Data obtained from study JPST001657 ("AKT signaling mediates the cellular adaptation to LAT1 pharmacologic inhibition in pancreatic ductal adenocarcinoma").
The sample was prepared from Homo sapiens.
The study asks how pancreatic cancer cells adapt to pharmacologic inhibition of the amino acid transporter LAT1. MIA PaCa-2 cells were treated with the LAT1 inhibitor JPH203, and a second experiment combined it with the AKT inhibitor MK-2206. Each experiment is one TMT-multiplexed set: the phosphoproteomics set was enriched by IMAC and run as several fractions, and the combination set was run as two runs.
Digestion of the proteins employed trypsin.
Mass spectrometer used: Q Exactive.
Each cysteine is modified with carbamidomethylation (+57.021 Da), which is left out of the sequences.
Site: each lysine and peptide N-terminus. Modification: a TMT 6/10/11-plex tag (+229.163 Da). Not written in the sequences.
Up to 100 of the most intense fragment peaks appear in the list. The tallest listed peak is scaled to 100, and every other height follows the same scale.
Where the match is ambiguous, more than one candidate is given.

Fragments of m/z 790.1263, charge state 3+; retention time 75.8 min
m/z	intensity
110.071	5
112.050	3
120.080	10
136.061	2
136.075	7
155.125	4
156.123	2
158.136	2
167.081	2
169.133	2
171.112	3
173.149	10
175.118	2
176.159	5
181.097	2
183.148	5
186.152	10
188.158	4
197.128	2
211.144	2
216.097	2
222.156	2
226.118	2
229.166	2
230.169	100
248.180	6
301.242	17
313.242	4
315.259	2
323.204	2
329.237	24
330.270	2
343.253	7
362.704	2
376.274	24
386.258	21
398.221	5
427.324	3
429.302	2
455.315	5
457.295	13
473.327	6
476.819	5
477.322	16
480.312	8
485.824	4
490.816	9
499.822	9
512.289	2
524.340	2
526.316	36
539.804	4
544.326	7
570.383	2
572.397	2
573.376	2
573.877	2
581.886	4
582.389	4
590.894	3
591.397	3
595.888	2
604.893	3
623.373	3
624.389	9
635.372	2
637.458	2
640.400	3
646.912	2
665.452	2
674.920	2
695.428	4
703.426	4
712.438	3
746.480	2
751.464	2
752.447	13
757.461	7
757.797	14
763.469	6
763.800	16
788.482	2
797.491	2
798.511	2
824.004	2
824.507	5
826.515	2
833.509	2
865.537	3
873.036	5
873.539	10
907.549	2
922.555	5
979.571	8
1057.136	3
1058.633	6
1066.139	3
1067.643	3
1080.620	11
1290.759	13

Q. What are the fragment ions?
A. imm(F) (120.08), TGG internal (216.10), whole tag (230.17), a1+ (301.24), b1+ (329.24), y1+ (376.27), a2+ (429.30), b2+ (457.30), y2+ (477.32), b5-H3PO4++ (490.82), b3-H3PO4+ (526.32), b5++ (539.80), b7-H3PO4++ (595.89), b4-H3PO4+ (623.37), y3+ (624.39), PKPI internal (665.45), b9-H3PO4++ (674.92), y4+ (695.43), b10-H3PO4++ (703.43), y5+ (752.45), parent-H3PO4+++ (757.46), parent-H3PO4+++ M+1 (757.80), b12-H3PO4++ (788.48), b13-H3PO4++ (824.00), y12++ (824.51), y6+ (865.54), y13++ (873.04), y13++ M+1 (873.54), y14-H3PO4++ (907.55), y7+ (922.56), y8+ (979.57), y9+ (1080.62), y11+ (1290.76)

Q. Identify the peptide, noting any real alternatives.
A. VQS(ph)PKPITGGLGAFTK (prob. 99%)